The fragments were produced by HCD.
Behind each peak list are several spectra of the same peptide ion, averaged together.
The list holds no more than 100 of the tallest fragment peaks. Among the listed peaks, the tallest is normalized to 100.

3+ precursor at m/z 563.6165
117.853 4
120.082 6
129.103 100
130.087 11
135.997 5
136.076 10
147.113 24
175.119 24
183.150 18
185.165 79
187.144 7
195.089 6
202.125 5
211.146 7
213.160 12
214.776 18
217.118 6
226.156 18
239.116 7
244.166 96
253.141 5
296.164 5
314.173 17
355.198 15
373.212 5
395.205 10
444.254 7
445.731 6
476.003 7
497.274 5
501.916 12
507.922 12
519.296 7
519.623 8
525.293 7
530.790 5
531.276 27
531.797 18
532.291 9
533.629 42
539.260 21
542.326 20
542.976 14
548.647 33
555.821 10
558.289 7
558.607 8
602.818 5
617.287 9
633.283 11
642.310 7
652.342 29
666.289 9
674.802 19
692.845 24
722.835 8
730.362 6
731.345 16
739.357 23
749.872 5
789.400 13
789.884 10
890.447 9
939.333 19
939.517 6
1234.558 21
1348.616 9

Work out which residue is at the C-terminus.
R, arginine.

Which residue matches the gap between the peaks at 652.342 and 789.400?
Here the gap is 137.058, a match for histidine (H) with its residue mass of 137.059.

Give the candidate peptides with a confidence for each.
  KVIDNNDTHLNSYR [99%]

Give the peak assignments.
175.119	y1 +R
539.260	y4 +NSY
652.342	y5 +L
789.400	y6 +H
395.205	y6^2
890.447	y7 +T
445.731	y7^2
617.287	y10^2 +NND
1348.616	y11 +D
674.802	y11^2
731.345	y12^2 +I
666.289	y11-NH3^2
722.835	y12-NH3^2
211.146	b2-NH3
136.076	Y immonium

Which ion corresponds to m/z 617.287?
The ion y10^2 accounts for m/z 617.287: the last 10 residues (NNDTHLNSYR), charge 2+.

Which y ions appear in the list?
y1, y4, y5, y6, y7, y10, y11 and y12.